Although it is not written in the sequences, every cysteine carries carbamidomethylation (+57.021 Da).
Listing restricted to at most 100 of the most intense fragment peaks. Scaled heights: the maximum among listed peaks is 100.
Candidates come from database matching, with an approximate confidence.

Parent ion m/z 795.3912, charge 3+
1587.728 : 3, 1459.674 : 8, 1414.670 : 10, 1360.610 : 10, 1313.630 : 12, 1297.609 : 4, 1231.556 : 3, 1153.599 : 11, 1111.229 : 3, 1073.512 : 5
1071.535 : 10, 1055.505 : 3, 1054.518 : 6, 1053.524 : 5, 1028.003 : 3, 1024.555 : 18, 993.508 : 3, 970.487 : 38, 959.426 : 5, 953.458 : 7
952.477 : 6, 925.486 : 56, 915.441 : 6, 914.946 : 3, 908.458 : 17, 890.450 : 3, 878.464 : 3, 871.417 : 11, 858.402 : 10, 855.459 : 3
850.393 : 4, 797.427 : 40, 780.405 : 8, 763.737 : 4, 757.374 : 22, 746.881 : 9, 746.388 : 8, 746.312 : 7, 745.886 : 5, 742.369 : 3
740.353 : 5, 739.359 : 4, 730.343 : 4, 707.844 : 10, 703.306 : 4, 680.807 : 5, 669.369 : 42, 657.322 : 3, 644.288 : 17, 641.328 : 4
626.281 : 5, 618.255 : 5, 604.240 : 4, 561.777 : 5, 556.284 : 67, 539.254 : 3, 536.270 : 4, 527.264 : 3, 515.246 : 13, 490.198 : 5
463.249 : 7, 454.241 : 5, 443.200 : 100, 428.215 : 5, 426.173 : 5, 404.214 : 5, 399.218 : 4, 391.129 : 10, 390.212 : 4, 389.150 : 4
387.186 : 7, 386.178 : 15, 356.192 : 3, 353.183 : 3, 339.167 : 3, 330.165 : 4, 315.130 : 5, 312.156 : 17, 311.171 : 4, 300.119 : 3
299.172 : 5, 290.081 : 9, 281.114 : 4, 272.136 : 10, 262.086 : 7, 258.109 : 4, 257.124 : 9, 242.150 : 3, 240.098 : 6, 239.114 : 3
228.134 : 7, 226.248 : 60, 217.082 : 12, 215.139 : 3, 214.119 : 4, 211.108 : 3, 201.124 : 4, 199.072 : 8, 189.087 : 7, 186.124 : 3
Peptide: DTLGQEINVTCEVQQLLGNN[-17.0265]R
Conf.: 0.55
Other possibilities: DTLGQEINVTCEVQQLLGN[-17.0265]NR, probability 0.20
The fragments leave the site open.
Observed mass: 2383.152 Da
Peak assignments under the best match:
y(2): 272.136
y(3): 386.178
y(4): 443.200
y(5): 556.284
y(6): 669.369
y(7): 797.427
y(7)^2: 399.218
y(8): 925.486
y(8)^2: 463.249
y(9): 1024.555
y(10): 1153.599
y(11): 1313.630
y(11)^2: 657.322
y(12): 1414.670
y(12)^2: 707.844
y(18)^2: 1028.003
b(2): 217.082
b(3): 330.165
b(4): 387.186
b(5): 515.246
b(6): 644.288
b(7): 757.374
b(8): 871.417
b(9): 970.487
b(10): 1071.535
b(11): 1231.556
b(12): 1360.610
b(13): 1459.674
b(14): 1587.728
y(4)-17: 426.173
y(5)-17: 539.254
y(7)-17: 780.405
y(8)-17: 908.458
b(2)-18: 199.072
b(3)-18: 312.156
b(6)-18: 626.281
b(7)-18: 739.359
b(7)-17: 740.353
b(9)-18: 952.477
b(9)-17: 953.458
b(10)-18: 1053.524
a(2): 189.087
NV-28 internal: 186.124
VT internal: 201.124
NV internal: 214.119
TL internal: 215.139
IN internal: 228.134
QE-18 internal: 240.098
QL internal: 242.150
QQ internal: 257.124
QE internal: 258.109
TC internal: 262.086
CE internal: 290.081
LGQ internal: 299.172
GQE internal: 315.130
VQQ internal: 356.192
CEV internal: 389.150
TCE internal: 391.129
LGQE internal: 428.215
VTCE internal: 490.198

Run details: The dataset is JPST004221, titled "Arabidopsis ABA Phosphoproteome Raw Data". Species sampled: Arabidopsis thaliana. Recorded for this sample: strain: Col-0; genotype: wild type; material: shoot; treatment: abscisic acid (ABA); dose: 50 µM; time: 90 min; extract: phosphopeptide enrichment (HAMMOC). The digesting enzyme was trypsin. Fragment spectra were generated by HCD and measured on Q Exactive.